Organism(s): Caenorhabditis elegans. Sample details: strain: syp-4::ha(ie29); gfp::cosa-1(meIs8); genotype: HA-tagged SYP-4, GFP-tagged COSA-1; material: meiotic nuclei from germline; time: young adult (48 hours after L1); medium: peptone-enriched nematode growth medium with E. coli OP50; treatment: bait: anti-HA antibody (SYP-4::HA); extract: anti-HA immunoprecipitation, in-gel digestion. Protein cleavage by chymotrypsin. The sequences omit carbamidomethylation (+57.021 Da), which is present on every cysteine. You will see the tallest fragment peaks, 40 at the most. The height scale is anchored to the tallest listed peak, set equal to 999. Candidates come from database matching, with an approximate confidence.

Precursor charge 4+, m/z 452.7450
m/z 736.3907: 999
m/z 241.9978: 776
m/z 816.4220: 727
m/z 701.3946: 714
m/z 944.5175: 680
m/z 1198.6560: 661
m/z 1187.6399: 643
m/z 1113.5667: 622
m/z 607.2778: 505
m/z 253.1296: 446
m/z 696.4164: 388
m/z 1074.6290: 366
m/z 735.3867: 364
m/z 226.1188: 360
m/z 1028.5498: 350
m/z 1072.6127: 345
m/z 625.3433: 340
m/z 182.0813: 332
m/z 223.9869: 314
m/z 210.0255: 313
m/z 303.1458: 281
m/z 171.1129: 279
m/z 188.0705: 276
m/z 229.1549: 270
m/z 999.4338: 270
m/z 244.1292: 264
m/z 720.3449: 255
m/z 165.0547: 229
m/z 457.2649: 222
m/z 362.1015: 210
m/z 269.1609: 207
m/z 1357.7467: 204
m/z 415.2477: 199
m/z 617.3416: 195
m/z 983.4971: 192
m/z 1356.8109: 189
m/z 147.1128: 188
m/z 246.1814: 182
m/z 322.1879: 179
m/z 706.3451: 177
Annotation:
147.1128,y1
246.1814,y2
607.2778,y5
706.3451,y6
701.3946,b6
415.2477,b7²⁺
229.1549,y2-NH3
Peptide call: RSKEISKSSVVDDMVK [fairly confident]
Chemical formula: C75H134N22O27S | Theoretical neutral mass: 1806.9509 Da | Precursor error: -0.0 ppm | Matched intensity: 15% | Bonds covered: 6 of 15 | Taxon: Caenorhabditis elegans | Cleavage: one end was not made by the enzyme